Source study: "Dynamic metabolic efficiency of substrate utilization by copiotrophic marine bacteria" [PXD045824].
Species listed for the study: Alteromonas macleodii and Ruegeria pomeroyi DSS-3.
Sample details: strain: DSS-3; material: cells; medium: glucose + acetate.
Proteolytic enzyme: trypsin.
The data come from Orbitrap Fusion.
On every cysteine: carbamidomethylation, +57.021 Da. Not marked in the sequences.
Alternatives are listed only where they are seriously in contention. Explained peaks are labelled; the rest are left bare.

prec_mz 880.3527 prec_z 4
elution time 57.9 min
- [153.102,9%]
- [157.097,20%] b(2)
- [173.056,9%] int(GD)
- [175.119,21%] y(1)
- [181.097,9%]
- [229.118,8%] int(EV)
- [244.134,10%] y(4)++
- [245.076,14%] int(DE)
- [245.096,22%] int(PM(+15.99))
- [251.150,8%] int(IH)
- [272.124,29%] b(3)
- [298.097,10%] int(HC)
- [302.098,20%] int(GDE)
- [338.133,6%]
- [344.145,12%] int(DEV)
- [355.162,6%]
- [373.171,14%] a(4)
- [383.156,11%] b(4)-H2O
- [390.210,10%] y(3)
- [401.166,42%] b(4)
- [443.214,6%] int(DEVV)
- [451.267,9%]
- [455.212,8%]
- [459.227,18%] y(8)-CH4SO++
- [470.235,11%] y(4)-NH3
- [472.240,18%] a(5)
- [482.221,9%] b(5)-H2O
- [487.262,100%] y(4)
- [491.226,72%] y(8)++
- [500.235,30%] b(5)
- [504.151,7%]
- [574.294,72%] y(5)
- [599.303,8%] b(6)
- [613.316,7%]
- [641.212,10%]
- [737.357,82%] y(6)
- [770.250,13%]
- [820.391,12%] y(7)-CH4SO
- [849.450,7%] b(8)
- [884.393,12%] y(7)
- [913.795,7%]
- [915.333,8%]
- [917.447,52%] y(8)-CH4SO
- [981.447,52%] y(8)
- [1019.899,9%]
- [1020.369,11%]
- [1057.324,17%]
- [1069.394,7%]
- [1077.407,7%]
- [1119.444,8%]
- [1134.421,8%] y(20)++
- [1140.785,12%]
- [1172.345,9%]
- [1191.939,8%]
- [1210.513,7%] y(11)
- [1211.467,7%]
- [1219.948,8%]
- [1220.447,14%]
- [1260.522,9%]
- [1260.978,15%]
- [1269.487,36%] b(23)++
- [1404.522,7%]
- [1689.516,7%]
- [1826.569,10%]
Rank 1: VGDEVVIHCNQDDGDDEHCNGGDPM(+15.99)YSPSQR
Match probability: 0.99
Molecular formula: C139H208N44O58S3 | Share of listed intensity explained: 77% | Backbone bonds with an ion: 15 of 30 | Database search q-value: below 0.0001 | Protein match: Crotonyl-CoA reductase (ccrA, Q5LXF6) | Organism: Ruegeria pomeroyi | Stretches of unproven order: V1-G2, I7-H8, C9-Q11, D12-N20, G21-D23, S29-Q30